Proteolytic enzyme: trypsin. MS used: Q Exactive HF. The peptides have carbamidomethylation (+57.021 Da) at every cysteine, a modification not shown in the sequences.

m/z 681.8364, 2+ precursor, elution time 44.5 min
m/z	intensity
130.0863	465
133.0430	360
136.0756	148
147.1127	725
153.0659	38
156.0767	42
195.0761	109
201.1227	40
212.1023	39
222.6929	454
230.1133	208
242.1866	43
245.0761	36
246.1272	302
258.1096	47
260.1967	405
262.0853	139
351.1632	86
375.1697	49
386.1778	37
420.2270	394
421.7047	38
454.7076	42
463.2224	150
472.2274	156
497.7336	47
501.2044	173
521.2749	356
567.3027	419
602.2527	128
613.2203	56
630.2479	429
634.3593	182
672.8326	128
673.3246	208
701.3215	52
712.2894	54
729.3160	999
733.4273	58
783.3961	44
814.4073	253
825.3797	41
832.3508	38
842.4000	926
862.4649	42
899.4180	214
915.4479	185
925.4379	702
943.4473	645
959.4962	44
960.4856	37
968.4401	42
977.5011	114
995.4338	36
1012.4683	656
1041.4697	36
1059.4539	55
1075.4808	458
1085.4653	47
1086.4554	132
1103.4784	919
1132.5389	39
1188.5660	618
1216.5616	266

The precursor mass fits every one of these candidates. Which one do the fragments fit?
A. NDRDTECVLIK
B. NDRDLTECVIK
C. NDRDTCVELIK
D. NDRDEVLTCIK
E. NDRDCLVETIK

Answer: D
The b and y ions that match come to 10 for A, 9 for B, 10 for C, 19 for D and 9 for E.

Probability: 99%
Peak labels:
147.11,y1
260.20,y2
420.23,y3
521.27,y4
634.36,y5
733.43,y6
862.46,y7
977.50,y8
567.30,y9²⁺
386.18,b3
501.20,b4
630.25,b5
729.32,b6
842.40,b7
421.70,b7²⁺
943.45,b8
472.23,b8²⁺
1103.48,b9
1216.56,b10
130.09,y1-NH3
242.19,y2-H2O
613.22,b5-NH3
712.29,b6-NH3
825.38,b7-NH3
925.44,b8-H2O
463.22,b8-H2O²⁺
1085.47,b9-H2O
1086.46,b9-NH3
602.25,a5
701.32,a6
814.41,a7
915.45,a8
1075.48,a9
1188.57,a10
672.83,precursor-H2O²⁺
673.32,precursor-NH3²⁺
245.08,internal DE
262.09,internal TC
375.17,internal LTC
133.04,imm(C(cam))